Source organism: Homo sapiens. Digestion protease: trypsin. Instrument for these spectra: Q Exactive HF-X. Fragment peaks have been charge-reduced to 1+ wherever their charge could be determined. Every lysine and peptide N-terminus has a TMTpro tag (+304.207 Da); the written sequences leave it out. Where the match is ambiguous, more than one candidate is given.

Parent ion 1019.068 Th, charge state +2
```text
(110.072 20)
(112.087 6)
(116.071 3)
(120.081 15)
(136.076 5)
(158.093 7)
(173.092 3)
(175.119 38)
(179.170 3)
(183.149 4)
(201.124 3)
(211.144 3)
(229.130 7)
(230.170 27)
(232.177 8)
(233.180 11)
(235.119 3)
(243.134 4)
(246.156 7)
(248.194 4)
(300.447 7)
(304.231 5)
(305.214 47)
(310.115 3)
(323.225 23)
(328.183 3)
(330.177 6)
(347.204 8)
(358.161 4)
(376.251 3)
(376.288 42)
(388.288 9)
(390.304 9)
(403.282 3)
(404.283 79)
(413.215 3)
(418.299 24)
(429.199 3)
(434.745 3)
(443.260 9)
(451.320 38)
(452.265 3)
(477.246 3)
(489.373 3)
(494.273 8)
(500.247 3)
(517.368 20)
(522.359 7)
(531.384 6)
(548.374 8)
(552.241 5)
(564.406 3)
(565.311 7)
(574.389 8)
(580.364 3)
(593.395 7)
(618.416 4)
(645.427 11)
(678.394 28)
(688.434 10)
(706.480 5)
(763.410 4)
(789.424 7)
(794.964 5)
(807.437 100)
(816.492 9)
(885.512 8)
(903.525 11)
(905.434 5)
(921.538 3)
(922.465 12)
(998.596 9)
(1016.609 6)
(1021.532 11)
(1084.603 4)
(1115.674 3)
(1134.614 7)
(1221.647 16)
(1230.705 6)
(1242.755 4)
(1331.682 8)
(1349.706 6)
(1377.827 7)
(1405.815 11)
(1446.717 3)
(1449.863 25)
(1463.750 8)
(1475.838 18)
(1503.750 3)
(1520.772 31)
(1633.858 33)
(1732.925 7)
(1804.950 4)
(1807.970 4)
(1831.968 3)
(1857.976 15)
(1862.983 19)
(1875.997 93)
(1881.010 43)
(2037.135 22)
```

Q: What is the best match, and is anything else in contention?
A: VIGNQSLVN[+0.9840]ELAFTAR - 99%

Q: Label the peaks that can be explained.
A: 112.087 is imm. R-NH3, 120.081 is imm. F, 158.093 is y1-NH3, 173.092 is int. TA, 175.119 is y1, 201.124 is int. SL, 229.130 is y2-NH3, 243.134 is int. EL, 246.156 is y2, 305.214 is tag ion, 330.177 is y3-NH3, 347.204 is y3, 358.161 is int. N[+0.9840]EL, 376.288 is a1, 404.283 is b1, 413.215 is int. IGNQ, 429.199 is int. N[+0.9840]ELA, 477.246 is y4-NH3, 489.373 is a2, 494.273 is y4, 517.368 is b2, 565.311 is y5, 574.389 is b3, 678.394 is y6, 688.434 is b4, 789.424 is y7-H2O, 807.437 is y7, 816.492 is b5, 885.512 is b6-H2O, 903.525 is b6, 905.434 is y8-NH3, 922.465 is y8, 998.596 is b7-H2O, 1016.609 is b7, 1021.532 is y9, 1115.674 is b8, 1134.614 is y10, 1221.647 is y11, 1230.705 is b9, 1349.706 is y12, 1446.717 is y13-NH3, 1463.750 is y13, 1503.750 is y14-NH3, 1520.772 is y14, 1633.858 is y15, 2037.135 is prec

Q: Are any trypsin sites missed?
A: Missed cleavages: none.

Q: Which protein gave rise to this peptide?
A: Delta(3,5)-Delta(2,4)-dienoyl-CoA isomerase, mitochondrial (ECH1, Q13011), residues 215 to 230.

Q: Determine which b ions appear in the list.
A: b1, b2, b3, b4, b5, b6, b7, b8 and b9.